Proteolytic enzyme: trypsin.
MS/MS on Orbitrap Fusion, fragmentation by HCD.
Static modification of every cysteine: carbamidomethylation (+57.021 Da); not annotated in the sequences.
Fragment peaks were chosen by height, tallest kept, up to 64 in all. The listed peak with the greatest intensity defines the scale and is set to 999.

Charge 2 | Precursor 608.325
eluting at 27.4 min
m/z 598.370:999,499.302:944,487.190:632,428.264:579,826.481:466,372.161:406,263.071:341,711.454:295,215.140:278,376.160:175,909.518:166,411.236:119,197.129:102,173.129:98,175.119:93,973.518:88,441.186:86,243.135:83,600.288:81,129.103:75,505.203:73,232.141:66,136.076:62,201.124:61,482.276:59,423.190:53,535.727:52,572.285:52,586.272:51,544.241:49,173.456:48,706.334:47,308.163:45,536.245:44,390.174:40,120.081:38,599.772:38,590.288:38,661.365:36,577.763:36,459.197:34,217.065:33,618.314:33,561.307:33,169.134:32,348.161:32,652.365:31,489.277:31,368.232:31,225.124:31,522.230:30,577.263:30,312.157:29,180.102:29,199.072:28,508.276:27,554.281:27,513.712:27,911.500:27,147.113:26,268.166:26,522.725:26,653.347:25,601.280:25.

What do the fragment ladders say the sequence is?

Precursor m/z 608.325, charge 2+, neutral mass 1214.635 Da.

y ladder from the C-terminus, baseline water + proton = 19.018:
y1 175.119: +156.101 = R
y2 232.141: +57.022 = G
y4 428.264: +196.123 = a gap consistent with P + V
y5 499.302: +71.038 = A
y6 598.370: +99.068 = V
y7 711.454: +113.084 = L/I
y8 826.481: +115.027 = D
y9 973.518: +147.037 = M(+15.99)
Mass difference, last y ion to MH+: 242.12 = a gap consistent with E + L/I, or K + N

With a proton (1.007) as the starting point, the b ladder from the N-terminus reads:
b2 243.135: +242.128 = a gap consistent with E + L/I, or K + N
b3 390.174: +147.039 = M(+15.99)
b4 505.203: +115.029 = D

Together the steps give [242.128 Da]M[Oxidation]DLVA[196.123 Da]GR, with each open stretch written as its mass. L stands for leucine or isoleucine, which have the same mass.

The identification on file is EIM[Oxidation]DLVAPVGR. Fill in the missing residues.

242.128: EI, 242.127 by calculation
196.123: PV, 196.121 by calculation
Peptide mass: 1214.633 Da (calculated).

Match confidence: 99%
Peaks accounted for: 175.119 y1 +R | 232.141 y2 +G | 428.264 y4 +PV | 499.302 y5 +A | 598.370 y6 +V | 711.454 y7 +L | 826.481 y8 +D | 973.518 y9 +M[Oxidation] | 243.135 b2 +EI | 390.174 b3 +M[Oxidation] | 505.203 b4 +D | 411.236 y4-NH3 | 482.276 y5-NH3 | 909.518 y9-CH4SO | 225.124 b2-H2O | 372.161 b3-H2O | 487.190 b4-H2O | 554.281 b5-CH4SO | 215.140 a2 | 169.134 PV-CO internal | 197.129 PV internal | 263.071 M[Oxidation]D internal | 268.166 VAP internal